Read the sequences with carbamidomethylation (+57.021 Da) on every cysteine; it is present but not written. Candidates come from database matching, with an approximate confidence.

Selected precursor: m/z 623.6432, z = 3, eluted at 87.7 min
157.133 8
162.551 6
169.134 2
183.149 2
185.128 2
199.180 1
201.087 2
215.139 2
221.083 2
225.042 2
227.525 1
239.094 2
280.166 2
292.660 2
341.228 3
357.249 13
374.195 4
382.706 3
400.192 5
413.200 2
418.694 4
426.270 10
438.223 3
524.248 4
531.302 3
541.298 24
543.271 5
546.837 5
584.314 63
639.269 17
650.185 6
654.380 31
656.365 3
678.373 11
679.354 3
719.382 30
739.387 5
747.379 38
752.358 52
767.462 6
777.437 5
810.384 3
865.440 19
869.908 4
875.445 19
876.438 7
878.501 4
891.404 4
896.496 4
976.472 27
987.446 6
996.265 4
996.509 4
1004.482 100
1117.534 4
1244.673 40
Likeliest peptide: AIRQDYQEILDS(+79.97)PIK
Est. probability: 0.99
Chemical formula: C79H130N21O29P
Mass error: -0.2 ppm
Explained intensity: 76%
Cleavages seen: 10 of 14
Matched peaks: 1004.482 [b8], 584.314 [b5], 752.358 [y6], 747.379 [b6], 654.380 [y6-H3PO4], 719.382 [a6], 976.472 [y8-H2O], 541.298 [y5-H3PO4], 865.440 [y7], 875.445 [b7], 639.269 [y5], 357.249 [y3], 426.270 [y4-H3PO4], 157.133 [a2], 987.446 [b8-NH3], 767.462 [y7-H3PO4], 400.192 [RQD internal], 896.496 [y8-H3PO4], 524.248 [y4], 374.195 [b6^2], 438.223 [b7^2], 341.228 [b3], 185.128 [b2], 292.660 [b5^2]

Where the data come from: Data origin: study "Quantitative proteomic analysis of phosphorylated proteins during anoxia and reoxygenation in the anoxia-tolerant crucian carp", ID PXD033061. Organism of origin: Carassius carassius. The sample: material: brain; extract: phosphopeptides (TiO2 enrichment). Protease used: trypsin. Instrument = Q Exactive.